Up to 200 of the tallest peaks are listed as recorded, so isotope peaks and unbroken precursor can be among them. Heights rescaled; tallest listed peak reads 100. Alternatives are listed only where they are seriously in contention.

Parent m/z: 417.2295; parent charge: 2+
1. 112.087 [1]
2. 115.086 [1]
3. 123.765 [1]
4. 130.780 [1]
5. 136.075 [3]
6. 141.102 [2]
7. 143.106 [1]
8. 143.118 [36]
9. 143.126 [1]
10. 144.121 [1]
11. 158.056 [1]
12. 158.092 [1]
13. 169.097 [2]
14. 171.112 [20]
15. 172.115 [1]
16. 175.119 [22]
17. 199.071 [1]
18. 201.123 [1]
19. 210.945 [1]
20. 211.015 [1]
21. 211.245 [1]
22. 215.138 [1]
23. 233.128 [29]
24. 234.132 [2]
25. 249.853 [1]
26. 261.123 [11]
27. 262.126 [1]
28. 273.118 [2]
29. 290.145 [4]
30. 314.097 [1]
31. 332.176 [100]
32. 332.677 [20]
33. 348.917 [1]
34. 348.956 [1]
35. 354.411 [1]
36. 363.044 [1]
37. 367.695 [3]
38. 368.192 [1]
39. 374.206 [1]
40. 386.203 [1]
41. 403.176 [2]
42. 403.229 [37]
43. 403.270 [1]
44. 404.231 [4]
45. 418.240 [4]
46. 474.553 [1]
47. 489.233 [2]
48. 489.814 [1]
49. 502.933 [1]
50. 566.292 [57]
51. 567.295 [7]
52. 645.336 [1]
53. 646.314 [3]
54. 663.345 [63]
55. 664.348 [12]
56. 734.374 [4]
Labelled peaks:
ion	m/z
y5++	332.176
y5	663.345
y4	566.292
y3	403.229
a2	143.118
internal PY-CO	233.128
y1	175.119
y5++ M+1	332.677
b2	171.112
y5 M+1	664.348
internal PY	261.123
y4 M+1	567.295
y2	290.145
y3 M+1	404.231
immonium Y	136.075
y6++	367.695
y5-NH3	646.314
internal PYLD	489.233
y2-NH3	273.118
internal PY-CO M+1	234.132
internal AP-CO	141.102
internal AP	169.097
y3-NH3	386.203
internal PYL	374.206
b2 M+1	172.115
y1-NH3	158.092
immonium R-NH3	112.087
a2 M+1	144.121
internal PY M+1	262.126
y5-H2O	645.336
Best candidate: VAPYLDR, probability 99%
Chemical formula: C38H60N10O11
Precursor mass error: +0.2 ppm
From protein: Eukaryotic translation initiation factor 3 subunit E (AXG93_3960s1480, A0A176VI58)
Taxon: Marchantia polymorpha
Observed mass: 832.444 Da

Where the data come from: This sample is of Marchantia polymorpha origin. The protease used was trypsin. The fragmentation method was HCD, and the measurements were made on Q Exactive Plus.